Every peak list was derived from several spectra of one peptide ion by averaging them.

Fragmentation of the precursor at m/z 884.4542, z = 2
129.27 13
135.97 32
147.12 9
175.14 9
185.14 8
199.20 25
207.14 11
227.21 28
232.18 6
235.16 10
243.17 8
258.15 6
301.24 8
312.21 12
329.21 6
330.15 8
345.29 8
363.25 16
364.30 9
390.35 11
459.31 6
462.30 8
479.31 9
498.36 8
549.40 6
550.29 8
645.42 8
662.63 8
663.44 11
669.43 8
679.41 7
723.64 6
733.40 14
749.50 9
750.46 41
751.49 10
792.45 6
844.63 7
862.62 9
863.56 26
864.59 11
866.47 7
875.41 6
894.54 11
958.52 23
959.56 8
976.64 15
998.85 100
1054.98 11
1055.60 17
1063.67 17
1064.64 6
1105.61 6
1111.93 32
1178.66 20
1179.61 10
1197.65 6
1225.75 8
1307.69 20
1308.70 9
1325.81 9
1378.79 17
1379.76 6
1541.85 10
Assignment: LLYAEDSLISNSVSEK
Match probability: 0.99
Modifications: none
Theoretical neutral mass: 1766.8938 Da
Matched intensity: 54%
Order not shown by the fragments: S14-E15
Identified fragments: {"y(1)-H2O": 129.27, "Imm-Y": 135.97, "y(1)": 147.12, "a(2)": 199.20, "b(2)": 227.21, "y(2)-H2O": 258.15, "y(3)-H2O": 345.29, "y(3)": 363.25, "b(3)": 390.35, "y(4)": 462.30, "y(5)": 549.40, "y(6)-H2O or y(12)-H2O(2+)": 645.42, "y(6)": 663.44, "y(7)-NH3": 733.40, "y(7)": 750.46, "y(7) iso1": 751.49, "b(7)": 792.45, "y(8)": 863.56, "y(8) iso1": 864.59, "parent-H2O(2+)": 875.41, "y(9)-H2O": 958.52, "y(9)": 976.64, "y(10)": 1063.67, "y(10) iso1": 1064.64, "b(10)": 1105.61, "y(11)": 1178.66, "y(11) iso1": 1179.61, "y(12)": 1307.69, "y(12) iso1": 1308.70, "y(13)": 1378.79, "y(13) iso1": 1379.76, "y(14)": 1541.85}

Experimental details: organism=Zea mays. Fragmentation was done with HCD. Low-resolution MS/MS; allow 0.5 m/z on fragment masses.